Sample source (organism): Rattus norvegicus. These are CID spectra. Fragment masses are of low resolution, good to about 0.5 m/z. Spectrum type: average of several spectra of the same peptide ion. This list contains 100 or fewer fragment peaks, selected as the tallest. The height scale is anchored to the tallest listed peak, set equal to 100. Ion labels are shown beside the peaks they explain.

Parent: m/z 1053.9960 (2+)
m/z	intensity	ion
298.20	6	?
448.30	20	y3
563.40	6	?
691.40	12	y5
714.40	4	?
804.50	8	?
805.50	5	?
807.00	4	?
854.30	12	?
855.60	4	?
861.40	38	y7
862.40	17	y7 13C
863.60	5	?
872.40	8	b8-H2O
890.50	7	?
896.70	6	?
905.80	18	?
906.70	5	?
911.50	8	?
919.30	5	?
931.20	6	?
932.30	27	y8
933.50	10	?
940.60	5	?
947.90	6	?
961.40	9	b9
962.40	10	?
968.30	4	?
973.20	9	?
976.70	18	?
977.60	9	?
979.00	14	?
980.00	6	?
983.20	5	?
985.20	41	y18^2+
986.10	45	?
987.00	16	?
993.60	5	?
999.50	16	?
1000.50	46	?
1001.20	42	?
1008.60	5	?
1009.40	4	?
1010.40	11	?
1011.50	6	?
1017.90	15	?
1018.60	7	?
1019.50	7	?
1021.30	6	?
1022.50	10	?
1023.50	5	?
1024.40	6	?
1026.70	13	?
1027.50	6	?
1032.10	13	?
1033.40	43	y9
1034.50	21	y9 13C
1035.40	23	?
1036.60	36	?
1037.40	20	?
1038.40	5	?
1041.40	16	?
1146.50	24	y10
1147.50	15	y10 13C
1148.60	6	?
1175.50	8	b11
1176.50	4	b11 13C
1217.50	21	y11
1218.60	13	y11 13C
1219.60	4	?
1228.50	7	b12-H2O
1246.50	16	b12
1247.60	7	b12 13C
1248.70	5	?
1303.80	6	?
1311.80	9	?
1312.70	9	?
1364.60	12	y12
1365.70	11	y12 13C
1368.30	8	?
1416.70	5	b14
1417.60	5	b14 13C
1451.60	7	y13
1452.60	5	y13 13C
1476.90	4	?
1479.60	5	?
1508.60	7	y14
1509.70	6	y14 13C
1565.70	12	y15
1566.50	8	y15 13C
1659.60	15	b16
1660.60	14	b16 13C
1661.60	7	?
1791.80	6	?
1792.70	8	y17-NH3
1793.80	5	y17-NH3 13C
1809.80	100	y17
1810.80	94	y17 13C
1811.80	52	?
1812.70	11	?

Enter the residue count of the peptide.
Residue count: 19.

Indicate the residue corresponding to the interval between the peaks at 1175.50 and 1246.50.
The interval measures 71.00 and matches alanine (A), residue mass 71.04.

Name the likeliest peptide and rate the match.
HC[Carbamidomethyl]PFGGSFALTAGLQDC[Carbamidomethyl]IR (confidence 99%)

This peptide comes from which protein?
Nicotinate phosphoribosyltransferase (Naprt, Q6XQN1), residues 47 to 65.

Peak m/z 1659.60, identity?
Peak m/z 1659.60 -> b16: the first 16 residues (HCPFGGSFALTAGLQD), charge 1+.

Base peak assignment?
At m/z 1809.80 the ion is y17, which denotes the last 17 residues (PFGGSFALTAGLQDCIR), charge 1+.

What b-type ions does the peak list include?
b9, b11, b12, b14 and b16.